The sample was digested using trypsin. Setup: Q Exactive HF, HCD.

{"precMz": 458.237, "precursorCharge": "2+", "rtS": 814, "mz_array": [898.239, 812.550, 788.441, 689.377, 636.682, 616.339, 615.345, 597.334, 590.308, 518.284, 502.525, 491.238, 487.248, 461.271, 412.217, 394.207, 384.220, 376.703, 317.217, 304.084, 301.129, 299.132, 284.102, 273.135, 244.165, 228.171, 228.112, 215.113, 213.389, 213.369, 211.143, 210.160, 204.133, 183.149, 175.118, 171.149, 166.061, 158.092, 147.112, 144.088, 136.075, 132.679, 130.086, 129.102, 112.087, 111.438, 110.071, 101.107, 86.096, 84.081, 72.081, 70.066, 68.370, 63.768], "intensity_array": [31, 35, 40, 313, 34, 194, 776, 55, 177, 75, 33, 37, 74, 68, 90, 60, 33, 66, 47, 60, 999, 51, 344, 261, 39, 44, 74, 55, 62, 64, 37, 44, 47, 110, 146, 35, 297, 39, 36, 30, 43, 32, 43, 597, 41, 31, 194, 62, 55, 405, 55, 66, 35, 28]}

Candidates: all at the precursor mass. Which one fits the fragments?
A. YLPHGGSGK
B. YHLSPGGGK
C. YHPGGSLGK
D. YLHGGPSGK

Answer: C

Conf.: 0.99
Peak identities: 147.112: y1 +K, 204.133: y2 +G, 317.217: y3 +L, 461.271: y5 +GS, 518.284: y6 +G, 615.345: y7 +P, 376.703: y8++ +H, 301.129: b2 +YH, 129.102: y1-H2O, 130.086: y1-NH3, 597.334: y7-H2O, 273.135: a2, 299.132: internal PGGS, 412.217: internal PGGSL, 70.066: imm(P), 84.081: imm(K-NH3), 86.096: imm(L/I), 101.107: imm(K), 110.071: imm(H), 136.075: imm(Y)
Probable second peptide in the scan: KVVVMQGR, charge 2, m/z 458.77; its peaks: 175.118: y1, 228.171: b2, 491.238: y4, 590.308: y5, 689.377: y6, 788.441: y7